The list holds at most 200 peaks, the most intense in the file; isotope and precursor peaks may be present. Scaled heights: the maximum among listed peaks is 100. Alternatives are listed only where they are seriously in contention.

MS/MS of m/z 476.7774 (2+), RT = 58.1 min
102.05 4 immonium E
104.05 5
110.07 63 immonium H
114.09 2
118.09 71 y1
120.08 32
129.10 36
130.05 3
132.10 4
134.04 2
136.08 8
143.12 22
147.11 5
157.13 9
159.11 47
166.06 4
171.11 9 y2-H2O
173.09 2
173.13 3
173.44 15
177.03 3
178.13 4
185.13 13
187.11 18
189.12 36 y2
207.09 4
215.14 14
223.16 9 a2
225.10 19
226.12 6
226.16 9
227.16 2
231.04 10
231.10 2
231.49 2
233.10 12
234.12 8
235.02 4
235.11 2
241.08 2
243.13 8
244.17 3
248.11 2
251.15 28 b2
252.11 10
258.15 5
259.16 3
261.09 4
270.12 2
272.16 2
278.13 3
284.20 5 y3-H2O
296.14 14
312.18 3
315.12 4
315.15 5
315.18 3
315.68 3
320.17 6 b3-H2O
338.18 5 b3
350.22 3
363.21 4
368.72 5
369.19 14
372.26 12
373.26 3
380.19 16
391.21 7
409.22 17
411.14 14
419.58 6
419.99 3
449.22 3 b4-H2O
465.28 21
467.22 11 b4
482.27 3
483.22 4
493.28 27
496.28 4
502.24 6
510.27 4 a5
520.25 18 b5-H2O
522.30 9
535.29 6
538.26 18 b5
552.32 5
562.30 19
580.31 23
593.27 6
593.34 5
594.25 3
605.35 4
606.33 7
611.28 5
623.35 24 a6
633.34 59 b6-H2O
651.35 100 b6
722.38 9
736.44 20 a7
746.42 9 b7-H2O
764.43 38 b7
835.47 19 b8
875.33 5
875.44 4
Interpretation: LHSEALLAV (secure)
Modified residues: none; Theoretical neutral mass: 951.5389 Da; Precursor mass error: +1.4 ppm; Intensity explained: 45%; Bond coverage: 7 of 8; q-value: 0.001; Organism: Homo sapiens; Measured neutral mass: 951.540 Da; Order not fixed by the main ion series: L1-H2

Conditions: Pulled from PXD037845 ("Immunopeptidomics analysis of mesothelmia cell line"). The biological material was derived from Homo sapiens. Peptides analyzed as is, no protease digest. These spectra were measured on Orbitrap Fusion.